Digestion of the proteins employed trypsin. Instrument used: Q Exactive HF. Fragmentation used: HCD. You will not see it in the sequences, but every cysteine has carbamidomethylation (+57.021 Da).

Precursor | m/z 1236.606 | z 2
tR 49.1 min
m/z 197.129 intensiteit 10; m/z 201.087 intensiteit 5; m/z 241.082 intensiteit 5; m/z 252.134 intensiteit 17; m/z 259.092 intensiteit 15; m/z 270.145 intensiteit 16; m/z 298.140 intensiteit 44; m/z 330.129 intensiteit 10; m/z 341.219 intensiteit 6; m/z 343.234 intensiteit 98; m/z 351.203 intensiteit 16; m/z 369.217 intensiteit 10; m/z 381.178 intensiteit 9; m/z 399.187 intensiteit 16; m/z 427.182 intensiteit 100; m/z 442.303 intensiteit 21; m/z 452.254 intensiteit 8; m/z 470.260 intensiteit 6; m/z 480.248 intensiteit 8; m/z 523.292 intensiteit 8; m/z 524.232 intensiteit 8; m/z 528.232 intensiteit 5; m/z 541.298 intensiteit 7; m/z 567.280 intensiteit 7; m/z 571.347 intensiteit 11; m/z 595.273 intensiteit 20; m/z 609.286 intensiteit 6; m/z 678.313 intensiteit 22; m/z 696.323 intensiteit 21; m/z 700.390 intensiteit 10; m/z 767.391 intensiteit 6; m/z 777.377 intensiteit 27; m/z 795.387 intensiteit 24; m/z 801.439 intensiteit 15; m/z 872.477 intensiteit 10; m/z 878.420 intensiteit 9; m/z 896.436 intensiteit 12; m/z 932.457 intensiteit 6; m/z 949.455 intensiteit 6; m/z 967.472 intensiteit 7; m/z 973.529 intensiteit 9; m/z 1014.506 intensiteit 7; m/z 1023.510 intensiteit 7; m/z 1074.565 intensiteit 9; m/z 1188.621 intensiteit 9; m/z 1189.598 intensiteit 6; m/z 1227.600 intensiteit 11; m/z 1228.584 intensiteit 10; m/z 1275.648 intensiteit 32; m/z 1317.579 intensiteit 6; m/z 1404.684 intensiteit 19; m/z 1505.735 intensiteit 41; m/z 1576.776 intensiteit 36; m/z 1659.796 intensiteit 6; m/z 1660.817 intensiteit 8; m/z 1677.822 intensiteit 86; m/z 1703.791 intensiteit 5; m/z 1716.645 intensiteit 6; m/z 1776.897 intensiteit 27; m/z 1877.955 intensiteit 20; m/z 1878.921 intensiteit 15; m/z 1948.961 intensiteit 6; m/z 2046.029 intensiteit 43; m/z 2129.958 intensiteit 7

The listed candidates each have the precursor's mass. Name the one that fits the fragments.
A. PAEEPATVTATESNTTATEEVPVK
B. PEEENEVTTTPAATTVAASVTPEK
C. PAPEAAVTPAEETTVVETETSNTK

Option: A; peptide: PAEEPATVTATESNTTATEEVPVK.

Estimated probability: 0.99
What each peak is:
197.129  int(VP)
201.087  int(AE)
241.082  int(EE-18)
259.092  int(EE)
270.145  a3
298.140  b3
330.129  int(AEE)
343.234  y3
369.217  int(PATV)
399.187  a4
427.182  b4
442.303  y4
470.260  int(PATVT)
524.232  b5
541.298  int(PATVTA)
567.280  a6
571.347  y5
595.273  b6
678.313  b7-18
696.323  b7
700.390  y6
767.391  a8
777.377  b8-18
795.387  b8
801.439  y7
872.477  y8
878.420  b9-18
896.436  b9
949.455  b10-18
967.472  b10
973.529  y9
1014.506  y20-18(2+)
1023.510  y20(2+)
1074.565  y10
1188.621  y11
1227.600  prec-18(2+)
1275.648  y12
1404.684  y13
1505.735  y14
1576.776  y15
1659.796  y16-18
1660.817  y16-17
1677.822  y16
1776.897  y17
1877.955  y18
1948.961  y19
2046.029  y20
2129.958  b21